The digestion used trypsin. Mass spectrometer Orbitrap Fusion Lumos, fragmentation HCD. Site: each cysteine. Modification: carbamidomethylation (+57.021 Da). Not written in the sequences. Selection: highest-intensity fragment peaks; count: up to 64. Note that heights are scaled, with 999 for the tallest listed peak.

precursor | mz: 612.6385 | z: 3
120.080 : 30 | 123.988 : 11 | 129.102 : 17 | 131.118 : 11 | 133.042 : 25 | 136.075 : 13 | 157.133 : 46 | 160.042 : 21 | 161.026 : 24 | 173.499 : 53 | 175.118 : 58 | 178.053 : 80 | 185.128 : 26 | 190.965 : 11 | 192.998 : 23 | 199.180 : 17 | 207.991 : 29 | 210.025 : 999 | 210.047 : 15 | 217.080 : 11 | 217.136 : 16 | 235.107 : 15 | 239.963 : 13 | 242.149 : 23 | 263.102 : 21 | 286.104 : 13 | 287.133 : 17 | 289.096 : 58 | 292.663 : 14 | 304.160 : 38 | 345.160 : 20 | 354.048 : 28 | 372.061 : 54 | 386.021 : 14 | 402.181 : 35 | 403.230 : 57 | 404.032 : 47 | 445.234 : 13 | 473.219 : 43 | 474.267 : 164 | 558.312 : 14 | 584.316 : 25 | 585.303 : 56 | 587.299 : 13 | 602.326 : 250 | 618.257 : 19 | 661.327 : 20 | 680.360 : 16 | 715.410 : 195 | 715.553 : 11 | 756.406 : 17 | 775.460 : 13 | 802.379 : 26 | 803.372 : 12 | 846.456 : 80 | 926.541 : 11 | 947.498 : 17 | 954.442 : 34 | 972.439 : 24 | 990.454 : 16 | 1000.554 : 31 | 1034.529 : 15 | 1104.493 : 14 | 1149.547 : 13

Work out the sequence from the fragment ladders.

The precursor at m/z 612.6385, charge 3+, has a neutral mass of 1834.894 Da.

In the y series, reading runs from the C-terminus and begins at water plus a proton (19.018):
y1 175.118: +156.100 = R
y2 304.160: +129.042 = E
y3 403.230: +99.070 = V
y4 474.267: +71.037 = A
y5 602.326: +128.059 = Q
y6 715.410: +113.084 = L/I
y7 846.456: +131.046 = M
y8 947.498: +101.042 = T
y9 1034.529: +87.031 = S
y10 1149.547: +115.018 = D
Mass difference, last y ion to MH+: 686.35 = a gap of unknown composition

Series: b; read from: N-terminus; start: a proton (1.007):
b2 185.128: +184.121 = possibly A + L/I
b3 345.160: +160.032 = C(+57.02)
b4 473.219: +128.059 = Q
b 802.379: +329.160 = a gap of unknown composition
b 990.454: +188.075 = possibly G + M, or S + T

Given the precursor mass, the b ion at 473.219 and the y ion at 1149.547 break bonds that are 214.14 apart: possibly L/I + T

These singly charged ions give only part of the sequence: <gap 184.121>CQ<gap 214.14>DSTMLQAVER. Read L as L or I.

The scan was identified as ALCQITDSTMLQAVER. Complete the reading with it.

- AL: calculated 184.121, observed 184.121
- IT: calculated 214.132, observed 214.14
The whole peptide comes to 1834.892 Da, against 1834.894 measured.

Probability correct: 99%
Identified fragments: 602.33: y5 | 715.41: y6 | 474.27: y4 | 846.46: y7 | 175.12: y1 | 403.23: y3 | 585.30: y5-NH3 | 157.13: a2 | 473.22: b4 | 304.16: y2 | 402.18: LCQ internal | 802.38: b7 | 185.13: b2 | 133.04: immonium C(cam) | 584.32: y5-H2O | 972.44: b9-H2O | 345.16: b3 | 947.50: y8 | 287.13: y2-NH3 | 990.45: b9 | 1034.53: y9 | 292.66: y5-H2O 2+ | 1149.55: y10